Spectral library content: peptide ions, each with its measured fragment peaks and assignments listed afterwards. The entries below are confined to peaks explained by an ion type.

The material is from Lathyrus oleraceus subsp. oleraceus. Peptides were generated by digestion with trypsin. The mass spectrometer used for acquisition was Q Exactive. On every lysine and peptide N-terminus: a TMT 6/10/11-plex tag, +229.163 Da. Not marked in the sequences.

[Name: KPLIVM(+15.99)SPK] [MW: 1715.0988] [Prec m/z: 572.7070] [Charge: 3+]
230.170 100% [tag ion]
376.275 26% [y1]
473.329 46% [y2]
559.433 36% [a1]
560.366 17% [y3]
587.429 31% [b1]
643.399 16% [y4-CH4SO]
742.467 9% [y5-CH4SO]
769.570 52% [a3]
797.564 47% [b3]
882.653 35% [a4]
910.652 49% [b4]
981.720 32% [a5]
1009.718 19% [b5]
Confidence: 99%

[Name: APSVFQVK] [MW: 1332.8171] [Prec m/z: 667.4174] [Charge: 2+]
120.081 5% [imm(F)]
230.170 100% [tag ion]
266.150 8% [internal PSV-H2O]
273.212 39% [a1]
284.160 8% [internal PSV]
301.207 45% [b1]
376.275 31% [y1]
431.228 4% [internal PSVF]
457.298 3% [a3]
475.344 20% [y2]
485.292 11% [b3]
556.365 13% [a4]
559.287 7% [internal PSVFQ]
584.361 13% [b4]
586.375 6% [y3-NH3]
603.403 12% [y3]
731.430 11% [b5]
750.470 18% [y4]
831.491 4% [a6]
849.541 5% [y5]
859.487 13% [b6]
936.569 3% [y6]
958.552 3% [b7]
1033.623 27% [y7]
1333.823 23% [prec]
Confidence: 99%